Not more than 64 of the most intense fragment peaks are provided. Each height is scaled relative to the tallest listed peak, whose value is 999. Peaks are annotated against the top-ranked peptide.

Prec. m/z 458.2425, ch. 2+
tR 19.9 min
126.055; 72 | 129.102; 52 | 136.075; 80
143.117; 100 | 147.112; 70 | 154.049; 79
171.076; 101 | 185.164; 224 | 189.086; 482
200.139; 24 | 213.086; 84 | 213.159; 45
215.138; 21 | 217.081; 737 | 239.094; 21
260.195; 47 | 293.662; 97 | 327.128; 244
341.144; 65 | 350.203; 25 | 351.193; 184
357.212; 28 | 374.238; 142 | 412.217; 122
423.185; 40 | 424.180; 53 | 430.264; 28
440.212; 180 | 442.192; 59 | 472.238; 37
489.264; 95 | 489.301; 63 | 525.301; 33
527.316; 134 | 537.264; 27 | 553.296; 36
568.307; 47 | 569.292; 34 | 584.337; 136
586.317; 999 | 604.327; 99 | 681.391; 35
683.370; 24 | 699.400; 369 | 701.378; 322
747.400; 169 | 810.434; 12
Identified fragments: 129.102 y1-H2O, 147.112 y1, 189.086 a2, 213.086 internal PD, 217.081 b2, 260.195 y2, 293.662 y5^2, 327.128 internal PDN, 350.203 y6^2, 357.212 y3-NH3, 374.238 y3, 440.212 internal LPDN, 472.238 y4-NH3, 489.264 y4, 568.307 y5-H2O, 569.292 y5-NH3, 586.317 y5, 681.391 y6-H2O, 699.400 y6, 810.434 y7-H2O
Putative peptide: SELPDNLK (very strong)
Modified residues: none; Molecular formula: C39H66N10O15; Precursor error: -0.5 ppm; Bond coverage: 6 of 7; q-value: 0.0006; Measured neutral mass: 914.470 Da; Residues the ladder does not order: S1-E2
Further peaks fit a co-eluting peptide: LVPDQTLK [z=2] - 213.159 b2, 489.301 y4, 553.296 b5, 604.327 y5, 701.378 y6

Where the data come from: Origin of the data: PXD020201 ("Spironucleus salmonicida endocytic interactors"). Sample species: Spironucleus salmonicida. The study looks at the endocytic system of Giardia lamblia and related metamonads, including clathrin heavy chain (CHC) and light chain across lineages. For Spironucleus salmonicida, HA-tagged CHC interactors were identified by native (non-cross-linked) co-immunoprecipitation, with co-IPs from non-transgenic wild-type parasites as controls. Conditions of this sample: extract: native anti-HA co-immunoprecipitation eluate. Protease used: trypsin. The mass spectrometer used for acquisition was Orbitrap Fusion Lumos.